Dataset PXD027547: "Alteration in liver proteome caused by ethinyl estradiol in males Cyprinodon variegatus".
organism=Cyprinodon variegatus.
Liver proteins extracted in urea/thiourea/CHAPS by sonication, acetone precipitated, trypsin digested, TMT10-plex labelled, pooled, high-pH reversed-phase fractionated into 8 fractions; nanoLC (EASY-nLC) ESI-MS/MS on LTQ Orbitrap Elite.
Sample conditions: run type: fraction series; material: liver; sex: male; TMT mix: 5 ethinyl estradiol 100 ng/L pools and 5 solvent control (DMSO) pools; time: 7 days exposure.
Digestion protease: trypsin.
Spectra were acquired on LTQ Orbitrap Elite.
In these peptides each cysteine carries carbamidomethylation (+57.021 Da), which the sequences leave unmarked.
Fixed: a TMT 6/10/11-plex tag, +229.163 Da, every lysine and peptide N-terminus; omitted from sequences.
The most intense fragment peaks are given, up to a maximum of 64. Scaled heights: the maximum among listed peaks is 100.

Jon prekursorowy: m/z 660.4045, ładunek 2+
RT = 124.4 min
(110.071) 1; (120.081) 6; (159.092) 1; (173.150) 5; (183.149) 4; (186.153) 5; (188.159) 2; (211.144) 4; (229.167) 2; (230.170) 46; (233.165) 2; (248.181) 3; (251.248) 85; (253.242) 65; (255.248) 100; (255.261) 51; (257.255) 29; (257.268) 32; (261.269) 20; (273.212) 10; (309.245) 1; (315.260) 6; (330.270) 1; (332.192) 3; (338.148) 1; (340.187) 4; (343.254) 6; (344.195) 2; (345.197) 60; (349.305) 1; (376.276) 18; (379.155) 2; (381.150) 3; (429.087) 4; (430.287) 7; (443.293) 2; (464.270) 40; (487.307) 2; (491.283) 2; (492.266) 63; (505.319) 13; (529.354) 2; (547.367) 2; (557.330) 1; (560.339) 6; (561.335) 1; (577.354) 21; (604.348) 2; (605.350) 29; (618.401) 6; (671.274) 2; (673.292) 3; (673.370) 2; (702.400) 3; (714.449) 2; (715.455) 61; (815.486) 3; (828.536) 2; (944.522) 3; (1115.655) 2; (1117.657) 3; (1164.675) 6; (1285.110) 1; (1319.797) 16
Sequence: DFIPLEK, probability 0.99
Modifications: only the fixed ones
Calculated monoisotopic mass: 1318.7902 Da
Precursor mass error: +3.2 ppm
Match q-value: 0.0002
From protein: Starch-binding domain-containing protein 1 (A0A3Q2DRS7)
Position in protein: 271-277
Species: Cyprinodon variegatus
Observed mass: 1318.794 Da
Order not shown by the fragments: none
What each peak is: {"120.081": "imm. F", "230.170": "tag ion", "340.187": "int PLE", "345.197": "b1", "376.276": "y1", "464.270": "a2", "487.307": "y2-H2O", "492.266": "b2", "505.319": "y2", "577.354": "a3", "605.350": "b3", "618.401": "y3", "702.400": "b4", "715.455": "y4", "815.486": "b5", "828.536": "y5", "944.522": "b6", "1319.797": "p"}